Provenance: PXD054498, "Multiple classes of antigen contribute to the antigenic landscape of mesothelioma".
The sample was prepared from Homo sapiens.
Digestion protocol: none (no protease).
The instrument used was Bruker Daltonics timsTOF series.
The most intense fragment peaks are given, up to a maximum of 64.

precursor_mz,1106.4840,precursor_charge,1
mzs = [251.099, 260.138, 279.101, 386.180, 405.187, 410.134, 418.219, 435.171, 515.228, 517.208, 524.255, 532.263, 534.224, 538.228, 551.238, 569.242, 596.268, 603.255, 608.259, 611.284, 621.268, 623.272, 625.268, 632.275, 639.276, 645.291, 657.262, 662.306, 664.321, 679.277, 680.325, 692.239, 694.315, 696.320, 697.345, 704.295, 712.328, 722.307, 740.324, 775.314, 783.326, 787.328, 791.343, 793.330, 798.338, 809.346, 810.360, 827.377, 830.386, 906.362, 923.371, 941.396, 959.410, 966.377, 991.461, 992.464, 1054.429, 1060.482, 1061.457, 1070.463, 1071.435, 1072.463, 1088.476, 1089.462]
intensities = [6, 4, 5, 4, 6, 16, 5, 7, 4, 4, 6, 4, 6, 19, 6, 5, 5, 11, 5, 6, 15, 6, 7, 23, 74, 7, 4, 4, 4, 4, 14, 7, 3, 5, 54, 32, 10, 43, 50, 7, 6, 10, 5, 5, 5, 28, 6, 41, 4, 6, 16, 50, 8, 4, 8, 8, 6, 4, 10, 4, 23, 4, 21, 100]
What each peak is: 251.099 -> a2 | 260.138 -> int MK | 410.134 -> b3 | 524.255 -> int YMKT | 538.228 -> b4 | 551.238 -> y5-H2O | 611.284 -> a5 | 621.268 -> b5-H2O | 639.276 -> b5 | 680.325 -> y6-NH3 | 697.345 -> y6 | 712.328 -> a6 | 722.307 -> b6-H2O | 740.324 -> b6 | 809.346 -> b7-H2O | 810.360 -> b7-H2O isotope | 941.396 -> b8 | 991.461 -> y8 | 992.464 -> y8 isotope | 1088.476 -> precursor-H2O | 1089.462 -> precursor-NH3
Top candidate: DYMKTTSNF
Confidence: 99%
Alternatives: none found
Mods: none
Intensity explained: 61%
Cleavages seen: 6 of 8
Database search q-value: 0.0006
Source protein: Ribosome quality control complex subunit NEMF (NEMF, O60524)
Measured neutral mass: 1105.477 Da